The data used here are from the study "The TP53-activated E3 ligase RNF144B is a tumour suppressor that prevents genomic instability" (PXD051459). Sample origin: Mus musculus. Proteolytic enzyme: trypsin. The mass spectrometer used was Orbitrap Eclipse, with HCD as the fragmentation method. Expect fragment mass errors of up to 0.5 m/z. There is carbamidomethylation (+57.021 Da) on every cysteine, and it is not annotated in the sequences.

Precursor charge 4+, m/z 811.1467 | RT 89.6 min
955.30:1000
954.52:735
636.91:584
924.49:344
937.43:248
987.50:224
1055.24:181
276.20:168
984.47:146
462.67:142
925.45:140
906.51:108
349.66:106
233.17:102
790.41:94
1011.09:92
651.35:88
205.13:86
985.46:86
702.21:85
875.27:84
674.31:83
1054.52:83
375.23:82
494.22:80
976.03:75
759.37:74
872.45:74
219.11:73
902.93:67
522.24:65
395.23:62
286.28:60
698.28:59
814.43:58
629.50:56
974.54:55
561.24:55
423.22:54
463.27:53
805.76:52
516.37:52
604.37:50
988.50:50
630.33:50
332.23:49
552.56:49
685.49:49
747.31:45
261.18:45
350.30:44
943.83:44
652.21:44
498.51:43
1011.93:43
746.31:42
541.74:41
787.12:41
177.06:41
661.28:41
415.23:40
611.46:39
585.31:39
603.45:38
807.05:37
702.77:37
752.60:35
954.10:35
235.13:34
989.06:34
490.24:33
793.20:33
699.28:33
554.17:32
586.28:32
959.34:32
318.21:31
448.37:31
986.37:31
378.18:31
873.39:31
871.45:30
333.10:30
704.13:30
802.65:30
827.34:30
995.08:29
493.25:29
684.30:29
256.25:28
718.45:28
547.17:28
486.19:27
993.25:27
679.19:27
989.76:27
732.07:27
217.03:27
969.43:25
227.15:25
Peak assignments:
- 375.23: y3+ +SLR
- 490.24: y4+ +D
- 561.24: y5+ +A
- 698.28: y6+ +H
- 349.66: y6++
- 827.34: y7+ +E
- 924.49: y8+ +P
- 462.67: y8++
- 954.52: y17++
- 636.91: y17+++
- 1011.09: y18++ +L
- 1054.52: y19++ +S
- 261.18: b2+ +PY
- 318.21: b3+ +G
- 415.23: b4+ +P
- 516.37: b5+ +T
- 702.21: b7+ +SV
- 759.37: b8+ +G
- 872.45: b9+ +L
- 987.50: b10+ +D
- 494.22: b10++
- 875.27: b17++
- 233.17: a2+
- 674.31: a7+ or y18+++
- 699.28: y6+ iso1
- 873.39: b9+ iso1
- 925.45: y8+ iso1
- 988.50: b10+ iso1
ID: PYGPTSVGLDFSLPGMEHVYGIPEHADSLR, probability 99%
PTMs: none
Calculated mass: 3240.5550 Da
Explained intensity: 43%